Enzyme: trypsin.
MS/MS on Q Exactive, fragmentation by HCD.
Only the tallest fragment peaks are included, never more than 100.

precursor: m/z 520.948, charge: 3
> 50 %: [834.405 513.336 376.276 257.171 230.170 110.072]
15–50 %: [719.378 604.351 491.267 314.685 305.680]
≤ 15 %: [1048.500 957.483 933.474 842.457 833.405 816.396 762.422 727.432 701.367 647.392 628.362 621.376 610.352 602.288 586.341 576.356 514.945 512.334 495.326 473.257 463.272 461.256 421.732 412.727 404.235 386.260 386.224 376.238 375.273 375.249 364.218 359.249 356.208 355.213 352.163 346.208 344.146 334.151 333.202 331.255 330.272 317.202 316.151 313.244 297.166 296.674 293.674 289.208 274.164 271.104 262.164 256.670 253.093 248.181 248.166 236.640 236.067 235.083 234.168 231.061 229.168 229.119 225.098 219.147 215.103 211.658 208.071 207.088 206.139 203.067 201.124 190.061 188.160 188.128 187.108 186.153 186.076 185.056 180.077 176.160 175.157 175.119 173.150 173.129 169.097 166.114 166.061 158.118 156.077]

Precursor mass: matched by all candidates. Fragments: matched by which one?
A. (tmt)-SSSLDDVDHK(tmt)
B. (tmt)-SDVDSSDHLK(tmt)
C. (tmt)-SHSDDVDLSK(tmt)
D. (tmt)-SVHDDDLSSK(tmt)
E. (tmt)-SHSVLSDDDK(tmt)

(tmt)-SSSLDDVDHK(tmt), labeled A. Count the b and y ions that match: 18 for A, 2 for B, 3 for C, 2 for D and 2 for E.

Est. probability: 0.99
Peaks accounted for:
m/z 376.28: y1
m/z 230.17: cleaved tag
m/z 110.07: imm(H)
m/z 257.17: y2^2+
m/z 834.41: b6
m/z 513.34: y2
m/z 491.27: b3
m/z 719.38: b5
m/z 604.35: b4
m/z 305.68: y3-18^2+
m/z 314.69: y3^2+
m/z 628.36: y3
m/z 253.09: int DH
m/z 473.26: b3-18
m/z 404.24: b2
m/z 317.20: b1
m/z 1048.50: b8
m/z 187.11: int DV-28
m/z 463.27: a3
m/z 355.21: y4-18^2+
m/z 576.36: a4
m/z 231.06: int DD
m/z 225.10: int DH-28
m/z 610.35: y3-18
m/z 359.25: y1-17
m/z 289.21: a1
m/z 816.40: b6-18
m/z 495.33: y2-18
m/z 933.47: b7
m/z 421.73: y5^2+
m/z 215.10: int DV
m/z 586.34: b4-18
m/z 364.22: y4^2+
m/z 229.12: int LD
m/z 386.22: b2-18
m/z 344.15: int LDD
m/z 173.13: int SL-28
m/z 412.73: y5-18^2+
m/z 376.24: a2
m/z 316.15: int SLD
m/z 352.16: int VDH
m/z 701.37: b5-18
m/z 727.43: y4
m/z 201.12: int SL
m/z 514.95: prec-18^3+
m/z 842.46: y5
m/z 203.07: int DD-28
m/z 957.48: y6